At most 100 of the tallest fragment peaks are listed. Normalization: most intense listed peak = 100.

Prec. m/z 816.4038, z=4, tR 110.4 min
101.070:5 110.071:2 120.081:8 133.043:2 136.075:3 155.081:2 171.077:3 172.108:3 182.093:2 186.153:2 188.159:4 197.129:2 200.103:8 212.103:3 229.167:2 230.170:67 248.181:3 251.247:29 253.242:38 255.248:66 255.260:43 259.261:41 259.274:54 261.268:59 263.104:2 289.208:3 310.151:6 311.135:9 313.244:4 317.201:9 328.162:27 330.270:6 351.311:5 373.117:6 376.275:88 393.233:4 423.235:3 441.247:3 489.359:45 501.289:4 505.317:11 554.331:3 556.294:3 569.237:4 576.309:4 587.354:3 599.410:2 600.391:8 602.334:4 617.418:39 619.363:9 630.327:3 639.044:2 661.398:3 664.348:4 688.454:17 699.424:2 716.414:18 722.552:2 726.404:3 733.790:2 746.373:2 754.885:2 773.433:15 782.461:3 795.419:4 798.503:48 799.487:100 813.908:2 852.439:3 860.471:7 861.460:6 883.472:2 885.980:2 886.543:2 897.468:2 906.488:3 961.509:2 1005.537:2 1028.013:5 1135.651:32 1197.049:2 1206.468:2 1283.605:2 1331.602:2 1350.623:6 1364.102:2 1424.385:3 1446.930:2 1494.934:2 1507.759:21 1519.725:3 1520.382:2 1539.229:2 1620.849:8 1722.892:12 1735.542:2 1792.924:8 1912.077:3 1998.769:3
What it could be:
1. [TMT6plex]-SPSYNK[TMT6plex]PC[Carbamidomethyl]DLTAFDSC[Carbamidomethyl]TSGPNEK[TMT6plex] (prob. 99%)
Monoisotopic mass: 3261.5891 Da; Matched intensity: 30%; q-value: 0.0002; Source protein: EGF-like domain-containing protein (MGAL_10B045673, A0A8B6HSG6); Position in protein: 238-260; Species: Mytilus galloprovincialis; Neutral mass: 3261.586 Da
Ion assignments: 376.275 -> y1; 505.317 -> y2; 619.363 -> y3; 716.414 -> y4; 773.433 -> y5; 860.471 -> y6; 961.509 -> y7; 317.201 -> b1; 501.289 -> b3; 664.348 -> b4; 1135.651 -> b6; 1507.759 -> b9; 1620.849 -> b10; 861.460 -> b11(2+); 1792.924 -> b12; 1028.013 -> b14(2+); 602.334 -> y3-17; 852.439 -> b11-18(2+); 289.208 -> a1; 373.117 -> int(PC[Carbamidomethyl]D); 120.081 -> F immonium; 133.043 -> C(cam) immonium; 136.075 -> Y immonium; 230.170 -> whole tag

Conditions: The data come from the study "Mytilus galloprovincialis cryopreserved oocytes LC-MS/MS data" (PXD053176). Sample origin: Mytilus galloprovincialis. The protease used was trypsin. Instrument = LTQ Orbitrap Elite.